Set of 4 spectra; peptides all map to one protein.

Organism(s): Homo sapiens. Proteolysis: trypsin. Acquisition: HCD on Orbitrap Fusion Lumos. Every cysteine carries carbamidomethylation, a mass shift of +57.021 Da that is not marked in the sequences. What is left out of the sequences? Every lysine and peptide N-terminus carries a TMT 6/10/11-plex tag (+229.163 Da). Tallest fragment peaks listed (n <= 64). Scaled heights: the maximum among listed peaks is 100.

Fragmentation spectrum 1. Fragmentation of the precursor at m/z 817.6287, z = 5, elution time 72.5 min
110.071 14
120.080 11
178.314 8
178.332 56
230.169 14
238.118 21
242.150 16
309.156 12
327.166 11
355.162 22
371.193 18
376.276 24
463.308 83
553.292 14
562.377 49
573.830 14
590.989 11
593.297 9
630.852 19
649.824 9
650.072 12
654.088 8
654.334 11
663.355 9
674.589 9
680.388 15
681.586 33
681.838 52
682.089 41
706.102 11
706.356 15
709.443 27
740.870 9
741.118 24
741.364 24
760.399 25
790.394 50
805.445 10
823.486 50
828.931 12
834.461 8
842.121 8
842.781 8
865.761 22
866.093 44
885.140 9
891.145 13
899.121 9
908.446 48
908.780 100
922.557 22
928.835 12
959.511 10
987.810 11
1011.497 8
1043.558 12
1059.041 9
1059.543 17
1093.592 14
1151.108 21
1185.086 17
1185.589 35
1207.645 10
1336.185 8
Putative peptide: KQGSATDNVCHLFAEHDPEQPASAIVNFVSK
ID confidence: 0.98
Ion assignments: 110.071 immonium H | 120.080 immonium F | 230.169 whole tag | 327.166 internal PASA | 355.162 internal PEQ | 376.276 y1 | 463.308 y2 | 562.377 y3 | 573.830 b7^2 | 630.852 b8^2 | 663.355 b14^3 | 680.388 b9^2 | 709.443 y4 | 760.399 b10^2 | 790.394 b17^3 | 823.486 y5 | 828.931 b11^2 | 865.761 b19^3 | 866.093 b19^3 M+1 | 908.446 b20^3 | 908.780 b20^3 M+1 | 922.557 y6 | 1059.041 b15^2 | 1059.543 b15^2 M+1 | 1185.086 b17^2 | 1185.589 b17^2 M+1

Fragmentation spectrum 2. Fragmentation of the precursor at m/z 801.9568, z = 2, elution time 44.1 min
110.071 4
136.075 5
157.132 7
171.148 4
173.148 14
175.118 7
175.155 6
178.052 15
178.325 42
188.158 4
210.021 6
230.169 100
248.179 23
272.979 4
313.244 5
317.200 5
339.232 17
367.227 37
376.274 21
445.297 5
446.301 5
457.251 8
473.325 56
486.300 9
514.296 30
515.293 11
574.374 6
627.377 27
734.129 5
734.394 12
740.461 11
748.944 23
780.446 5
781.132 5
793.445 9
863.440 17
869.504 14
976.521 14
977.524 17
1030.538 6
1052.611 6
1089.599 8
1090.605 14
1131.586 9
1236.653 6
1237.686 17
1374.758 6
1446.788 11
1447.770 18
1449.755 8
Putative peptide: HFLIECTPK
ID confidence: 0.99
Ion assignments: 110.071 immonium H | 230.169 whole tag | 339.232 a1 | 367.227 b1 | 376.274 y1 | 473.325 y2 | 486.300 a2 | 514.296 b2 | 574.374 y3 | 627.377 b3 | 734.394 y4 | 740.461 b4 | 793.445 parent-NH3^2 | 863.440 y5 | 869.504 b5 | 976.521 y6 | 977.524 y6 M+1 | 1089.599 y7

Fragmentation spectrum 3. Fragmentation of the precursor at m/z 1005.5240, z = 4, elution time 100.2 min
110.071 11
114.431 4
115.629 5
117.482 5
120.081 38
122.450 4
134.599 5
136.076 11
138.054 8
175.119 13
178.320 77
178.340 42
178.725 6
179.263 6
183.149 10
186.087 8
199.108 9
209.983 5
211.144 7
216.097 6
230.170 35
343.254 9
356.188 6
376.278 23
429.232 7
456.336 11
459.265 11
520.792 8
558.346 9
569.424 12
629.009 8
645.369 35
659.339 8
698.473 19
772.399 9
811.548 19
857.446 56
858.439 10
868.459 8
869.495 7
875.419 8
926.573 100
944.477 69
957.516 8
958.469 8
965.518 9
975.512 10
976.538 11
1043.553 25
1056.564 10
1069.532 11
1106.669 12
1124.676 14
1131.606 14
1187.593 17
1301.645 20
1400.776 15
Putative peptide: LILELDPTFEPIPTHMNALGSQANGSVSPDSVGGGLR
ID confidence: 0.99
Ion assignments: 110.071 immonium H | 120.081 immonium F | 175.119 y1 | 183.149 internal PI-CO | 186.087 internal NA | 199.108 internal PT | 211.144 internal PI | 216.097 internal SQ | 230.170 whole tag | 343.254 b1 | 429.232 y9^2 | 456.336 b2 | 459.265 y5 | 558.346 y6 | 569.424 b3 | 645.369 y7 | 698.473 b4 | 811.548 b5 | 857.446 y9 | 926.573 b6 | 944.477 y10 | 1043.553 y11 | 1106.669 b8-H2O | 1124.676 b8 | 1131.606 b18^2 | 1187.593 y13 | 1301.645 y14 | 1400.776 b10

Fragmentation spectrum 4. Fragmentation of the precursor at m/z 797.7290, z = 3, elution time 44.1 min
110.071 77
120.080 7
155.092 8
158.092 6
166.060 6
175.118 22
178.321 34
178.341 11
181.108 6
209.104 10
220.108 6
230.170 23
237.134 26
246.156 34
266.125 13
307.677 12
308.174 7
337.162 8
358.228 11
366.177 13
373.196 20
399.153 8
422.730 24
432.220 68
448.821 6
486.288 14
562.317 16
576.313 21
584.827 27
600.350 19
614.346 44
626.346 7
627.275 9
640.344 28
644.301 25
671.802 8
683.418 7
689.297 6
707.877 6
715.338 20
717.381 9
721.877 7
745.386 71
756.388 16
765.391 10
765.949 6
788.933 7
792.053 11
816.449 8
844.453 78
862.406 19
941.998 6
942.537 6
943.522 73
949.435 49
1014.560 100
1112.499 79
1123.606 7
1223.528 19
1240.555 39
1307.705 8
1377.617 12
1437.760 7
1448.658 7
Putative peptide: QQQMVVAHQYSFAPDGEAR
ID confidence: 0.99
Ion assignments: 110.071 immonium H | 120.080 immonium F | 158.092 y1-NH3 | 175.118 y1 | 181.108 internal AH-CO | 209.104 internal AH | 230.170 whole tag | 246.156 y2 | 266.125 internal HQ | 308.174 internal VAH | 337.162 internal AHQ | 358.228 b1 | 399.153 internal PDGE | 432.220 y4 | 486.288 b2 | 576.313 b8^2 | 614.346 b3 | 627.275 y6-NH3 | 640.344 b9^2 | 644.301 y6 | 715.338 y7 | 721.877 b10^2 | 745.386 b4 | 756.388 b11-H2O^2 | 765.391 b11^2 | 792.053 parent-NH3^3 | 844.453 b5 | 862.406 y8 | 943.522 b6 | 949.435 y9 | 1014.560 b7 | 1112.499 y10 | 1223.528 y11-NH3 | 1240.555 y11 | 1377.617 y12 | 1448.658 y13

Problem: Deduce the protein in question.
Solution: Tensin-3 (TNS3, Q68CZ2).

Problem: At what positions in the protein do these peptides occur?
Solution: QQQMVVAHQYSFAPDGEAR (592-610), LILELDPTFEPIPTHMNALGSQANGSVSPDSVGGGLR (705-741), HFLIECTPK (1236-1244), KQGSATDNVCHLFAEHDPEQPASAIVNFVSK (1406-1436).

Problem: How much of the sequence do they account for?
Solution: 96 of 1445 residues (7%).